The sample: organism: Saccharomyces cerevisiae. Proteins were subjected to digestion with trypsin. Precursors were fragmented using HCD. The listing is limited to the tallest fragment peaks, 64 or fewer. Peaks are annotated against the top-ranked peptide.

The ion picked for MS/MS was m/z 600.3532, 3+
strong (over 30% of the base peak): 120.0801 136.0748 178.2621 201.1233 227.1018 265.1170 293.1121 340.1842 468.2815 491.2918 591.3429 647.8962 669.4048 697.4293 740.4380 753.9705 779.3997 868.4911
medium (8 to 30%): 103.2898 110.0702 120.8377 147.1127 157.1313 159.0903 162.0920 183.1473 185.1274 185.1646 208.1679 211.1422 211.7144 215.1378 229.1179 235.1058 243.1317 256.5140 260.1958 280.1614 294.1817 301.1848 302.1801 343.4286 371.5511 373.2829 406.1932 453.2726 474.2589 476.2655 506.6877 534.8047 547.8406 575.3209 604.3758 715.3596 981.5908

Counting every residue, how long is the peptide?
Length: 16 residues.

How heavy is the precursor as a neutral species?
1798.038 Da, from (m/z − 1.00728) × 3.

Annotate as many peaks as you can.
293.1121 -> b2; 136.0748 -> imm. Y; 265.1170 -> a2; 647.8962 -> y12(2+); 669.4048 -> y6; 697.4293 -> y13(2+); 753.9705 -> y14(2+); 868.4911 -> y8; 740.4380 -> y7; 491.2918 -> y9(2+); 201.1233 -> int. SL; 604.3758 -> y11(2+); 547.8406 -> y10(2+); 215.1378 -> int. EI-CO; 243.1317 -> int. EI; 406.1932 -> b3; 981.5908 -> y9

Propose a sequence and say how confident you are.
- YEIVSLLLQAPKPTAR, probability 99%

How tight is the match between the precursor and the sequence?
theoretical_mz=600.3524; error=+1.4 ppm.

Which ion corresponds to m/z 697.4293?
The ion observed at m/z 697.4293 is y13(2+). It represents the last 13 residues (VSLLLQAPKPTAR), charge 2+.